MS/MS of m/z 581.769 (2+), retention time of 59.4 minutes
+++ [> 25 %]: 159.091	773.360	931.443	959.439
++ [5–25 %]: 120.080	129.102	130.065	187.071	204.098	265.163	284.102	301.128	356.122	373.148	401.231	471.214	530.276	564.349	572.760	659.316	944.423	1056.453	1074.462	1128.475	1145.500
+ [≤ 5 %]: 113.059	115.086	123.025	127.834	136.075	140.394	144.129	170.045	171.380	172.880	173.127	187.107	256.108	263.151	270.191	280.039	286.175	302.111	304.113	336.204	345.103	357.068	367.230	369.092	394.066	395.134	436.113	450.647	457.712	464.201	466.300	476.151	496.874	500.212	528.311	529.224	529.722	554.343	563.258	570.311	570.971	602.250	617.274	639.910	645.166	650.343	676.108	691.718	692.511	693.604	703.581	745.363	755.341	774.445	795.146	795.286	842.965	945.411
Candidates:
#1 RLMEENWNA	99%
PTMs: none | Molecular formula: C49H75N15O16S | Calculated monoisotopic mass: 1161.5237 Da | Backbone bonds with an ion: 6 of 8 | Protein match: Zona pellucida sperm-binding protein 3 (ZP3, P21754) | Residues: 175-183 | Precursor neutral mass: 1161.523 Da
Fragment ions: 159.091 imm W | 187.071 y2-NH3 | 204.098 y2 | 270.191 b2 | 301.128 internal-NW | 373.148 y3-NH3 | 401.231 b3 | 471.214 b7-H2O²⁺ | 530.276 b4 | 572.760 p-H2O²⁺ | 659.316 b5 | 745.363 a6 | 773.360 b6 | 931.443 a7 | 959.439 b7 | 1056.453 b8-NH3

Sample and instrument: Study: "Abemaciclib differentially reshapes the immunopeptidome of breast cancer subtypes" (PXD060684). Species: Homo sapiens. Recorded for this sample: strain: CAMA-1; material: cell line; health: breast adenocarcinoma (HR+); treatment: abemaciclib. No digest: the peptides were measured without adding a protease. Analysis was carried out on LTQ FT.